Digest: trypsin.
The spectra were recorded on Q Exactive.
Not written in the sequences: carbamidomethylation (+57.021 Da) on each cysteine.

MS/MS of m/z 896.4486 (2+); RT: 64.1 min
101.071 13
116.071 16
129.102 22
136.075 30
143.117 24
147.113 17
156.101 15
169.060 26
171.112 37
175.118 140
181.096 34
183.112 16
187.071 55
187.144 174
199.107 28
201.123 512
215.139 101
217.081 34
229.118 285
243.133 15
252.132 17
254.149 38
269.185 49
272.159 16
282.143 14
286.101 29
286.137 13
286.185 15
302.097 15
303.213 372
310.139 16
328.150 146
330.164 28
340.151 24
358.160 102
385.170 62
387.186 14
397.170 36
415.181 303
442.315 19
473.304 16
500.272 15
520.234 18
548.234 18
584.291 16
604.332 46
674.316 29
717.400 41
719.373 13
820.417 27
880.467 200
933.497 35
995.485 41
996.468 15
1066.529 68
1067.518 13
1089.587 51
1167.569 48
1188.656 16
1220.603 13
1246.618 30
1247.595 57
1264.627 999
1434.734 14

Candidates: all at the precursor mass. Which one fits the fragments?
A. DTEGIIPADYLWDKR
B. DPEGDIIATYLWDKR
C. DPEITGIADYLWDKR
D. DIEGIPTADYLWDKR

Candidate D.

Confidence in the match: 99%
Ions assigned: y10 (1264.627) | a2 (201.123) | y2 (303.213) | b4 (415.181) | b2 (229.118) | y6 (880.467) | y1 (175.118) | b3 (358.160) | y8 (1066.529) | int. PTAD (385.170) | y10-NH3 (1247.595) | int. EG (187.071) | y9 (1167.569) | y5 (717.400) | y7 (995.485) | int. GI (171.112) | b4-H2O (397.170) | int. PT-H2O (181.096) | imm(Y) (136.075) | y10-H2O (1246.618) | a3 (330.164) | int. PT (199.107) | int. EG-H2O (169.060) | int. GI-CO (143.117) | b3-H2O (340.151) | int. PTADY (548.234) | y9^2 (584.291) | y2-NH3 (286.185) | int. IE (243.133) | y12 (1434.734) | a4 (387.186)
Likely co-fragmented peptide: TLTDSSVGVITDMNVIK (2+), giving y1 (147.113) | b2 (215.139) | y4 (473.304) | y6 (719.373) | y7 (820.417) | y10 (1089.587) | y11 (1188.656)